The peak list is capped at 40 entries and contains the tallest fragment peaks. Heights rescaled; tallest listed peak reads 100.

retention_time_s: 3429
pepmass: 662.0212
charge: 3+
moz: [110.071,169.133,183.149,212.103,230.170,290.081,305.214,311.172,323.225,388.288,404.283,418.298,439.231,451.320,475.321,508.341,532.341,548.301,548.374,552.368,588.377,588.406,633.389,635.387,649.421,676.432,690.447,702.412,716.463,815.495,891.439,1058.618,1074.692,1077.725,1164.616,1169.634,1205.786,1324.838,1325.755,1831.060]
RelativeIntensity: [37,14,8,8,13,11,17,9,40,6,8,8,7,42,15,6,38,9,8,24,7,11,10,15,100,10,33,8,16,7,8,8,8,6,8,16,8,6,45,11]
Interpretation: EC[Carbamidomethyl]PVPNVQNSPIPTK[TMTpro]
Certainty: likely, 75%
Lower-ranked matches: nothing close
Observed mass: 1983.042 Da
Peak labels: [(451.32, "y(1)"), (552.37, "y(2)"), (649.42, "y(3)"), (290.08, "b(2)"), (635.39, "y(9)-H2O 2+"), (311.17, "VPN internal"), (439.23, "PNVQ internal"), (305.21, "whole tag")]

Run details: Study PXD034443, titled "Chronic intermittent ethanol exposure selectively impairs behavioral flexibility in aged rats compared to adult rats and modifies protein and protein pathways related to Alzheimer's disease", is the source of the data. Source species: Rattus norvegicus. Conditions of this sample: material: hippocampus; time: young adult (8 weeks old at start); tmt mix: ethanol gavage and water gavage rats; fraction: 18. Protease for the digest: trypsin. MS used: Q Exactive HF.